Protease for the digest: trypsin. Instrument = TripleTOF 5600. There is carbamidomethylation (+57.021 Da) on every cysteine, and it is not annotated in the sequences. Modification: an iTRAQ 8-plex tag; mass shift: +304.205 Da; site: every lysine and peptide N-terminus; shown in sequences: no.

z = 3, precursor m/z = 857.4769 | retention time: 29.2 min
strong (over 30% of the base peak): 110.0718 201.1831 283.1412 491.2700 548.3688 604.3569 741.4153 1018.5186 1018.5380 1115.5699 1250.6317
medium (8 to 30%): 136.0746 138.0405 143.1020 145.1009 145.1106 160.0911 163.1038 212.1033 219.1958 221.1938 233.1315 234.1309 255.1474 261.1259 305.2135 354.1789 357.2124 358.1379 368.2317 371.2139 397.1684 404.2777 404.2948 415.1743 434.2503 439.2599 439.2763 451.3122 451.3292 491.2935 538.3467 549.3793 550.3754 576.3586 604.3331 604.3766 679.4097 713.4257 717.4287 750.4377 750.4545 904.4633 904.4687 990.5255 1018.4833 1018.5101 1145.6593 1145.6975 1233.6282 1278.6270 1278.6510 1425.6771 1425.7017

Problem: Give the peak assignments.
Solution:
immonium H: 110.0718
immonium Y: 136.0746
int(NP): 212.1033
whole tag: 305.2135
b4(2+): 371.2139
b1: 434.2503
y1: 451.3122
b2: 491.2700
y2: 548.3688
a3: 576.3586
b3: 604.3569
y3: 679.4097
b4: 741.4153
y4: 750.4545
b5: 904.4687
a6: 990.5255
b6: 1018.5186
b7: 1115.5699
y9: 1145.6593
a8: 1250.6317
b8: 1278.6510
b9: 1425.7017

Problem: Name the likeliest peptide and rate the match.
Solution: EGLHYNPYFPGGAIAMPK - confident, 99%

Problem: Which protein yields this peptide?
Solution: Cytochrome c domain-containing protein (Ahy_A01g004046, A0A445EV57), residues 211 to 228 (not unique: other genes encoding it, 2).

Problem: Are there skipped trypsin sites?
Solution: It has none.

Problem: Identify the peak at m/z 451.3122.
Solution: m/z: 451.3122 | Ion: y1 | Description: the last residue (K), charge 1+

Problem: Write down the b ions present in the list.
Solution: b1, b2, b3, b4, b5, b6, b7, b8 and b9.